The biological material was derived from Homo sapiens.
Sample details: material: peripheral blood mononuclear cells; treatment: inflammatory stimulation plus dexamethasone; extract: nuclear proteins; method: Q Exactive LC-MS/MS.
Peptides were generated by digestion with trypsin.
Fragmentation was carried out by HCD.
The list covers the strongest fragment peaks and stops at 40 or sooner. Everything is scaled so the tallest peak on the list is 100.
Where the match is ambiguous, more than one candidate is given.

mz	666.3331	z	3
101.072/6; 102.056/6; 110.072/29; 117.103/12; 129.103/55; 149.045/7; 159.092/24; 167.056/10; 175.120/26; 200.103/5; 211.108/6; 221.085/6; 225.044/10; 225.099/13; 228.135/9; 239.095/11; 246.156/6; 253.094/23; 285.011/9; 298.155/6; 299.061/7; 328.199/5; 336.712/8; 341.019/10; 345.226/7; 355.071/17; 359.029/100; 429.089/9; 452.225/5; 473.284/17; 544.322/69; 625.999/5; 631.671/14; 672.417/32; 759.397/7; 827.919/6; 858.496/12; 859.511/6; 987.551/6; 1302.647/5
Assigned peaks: 175.12 y1 +R | 246.16 y2 +A | 345.23 y3 +V | 473.28 y4 +Q | 544.32 y5 +A | 672.42 y6 +K | 336.71 y6^2+ | 858.50 y7 +W | 1302.65 y11 | 759.40 y13^2+ +SK | 827.92 y14^2+ +H | 228.14 b2 +VQ | 328.20 y3-NH3 | 211.11 b2-NH3 | 200.10 internal AQ | 225.10 internal HS | 253.09 internal DH | 101.07 imm. Q | 102.06 imm. E | 110.07 imm. H | 159.09 imm. W
Matches:
- VQDHSKAEDEWKAQVAR 99%
Modifications: none | Formula: C85H133N27O29 | Calculated mass: 1995.9763 Da | Share of listed intensity explained: 51% | Bond coverage: 11 of 16 | Observed mass: 1995.977 Da | Order not shown by the fragments: V1-Q2, S5-K6, A7-E10